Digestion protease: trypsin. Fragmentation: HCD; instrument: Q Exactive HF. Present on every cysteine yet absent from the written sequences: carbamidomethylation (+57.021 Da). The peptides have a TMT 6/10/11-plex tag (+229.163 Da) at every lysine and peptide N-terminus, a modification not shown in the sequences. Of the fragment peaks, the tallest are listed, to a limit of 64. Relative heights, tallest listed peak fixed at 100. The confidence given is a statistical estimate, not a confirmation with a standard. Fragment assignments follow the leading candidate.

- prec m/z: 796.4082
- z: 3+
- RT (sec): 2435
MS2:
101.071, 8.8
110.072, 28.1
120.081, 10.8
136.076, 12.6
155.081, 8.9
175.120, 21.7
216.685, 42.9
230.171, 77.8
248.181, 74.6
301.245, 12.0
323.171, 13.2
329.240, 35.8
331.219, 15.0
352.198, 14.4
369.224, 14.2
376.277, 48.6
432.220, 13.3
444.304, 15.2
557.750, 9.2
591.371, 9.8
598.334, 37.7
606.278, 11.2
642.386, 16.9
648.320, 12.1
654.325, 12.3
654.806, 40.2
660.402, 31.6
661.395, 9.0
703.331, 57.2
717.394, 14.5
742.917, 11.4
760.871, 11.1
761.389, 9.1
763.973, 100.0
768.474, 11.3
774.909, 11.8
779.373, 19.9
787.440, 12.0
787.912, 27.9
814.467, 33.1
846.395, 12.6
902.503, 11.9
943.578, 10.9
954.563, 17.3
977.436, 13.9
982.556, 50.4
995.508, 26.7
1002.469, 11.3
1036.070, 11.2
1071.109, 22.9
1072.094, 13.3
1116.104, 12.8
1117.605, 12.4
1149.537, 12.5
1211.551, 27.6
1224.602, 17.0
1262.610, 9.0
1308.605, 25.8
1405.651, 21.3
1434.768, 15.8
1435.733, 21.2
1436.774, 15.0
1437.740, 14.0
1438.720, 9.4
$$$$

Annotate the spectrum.
175.12 (y1), 432.22 (y3), 846.40 (y7), 977.44 (y8), 557.75 (y9++), 1211.55 (y10), 606.28 (y10++), 1308.61 (y11), 654.81 (y11++), 1405.65 (y12), 703.33 (y12++), 329.24 (b1), 660.40 (b4), 814.47 (b6), 982.56 (b8), 642.39 (b4-H2O), 301.25 (a1), 954.56 (a8), 323.17 (int PGPA), 101.07 (immonium Q), 110.07 (immonium H), 120.08 (immonium F), 230.17 (intact tag)

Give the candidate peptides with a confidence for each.
VPFSPGPAPPPHMGELDQER (prob. 99%)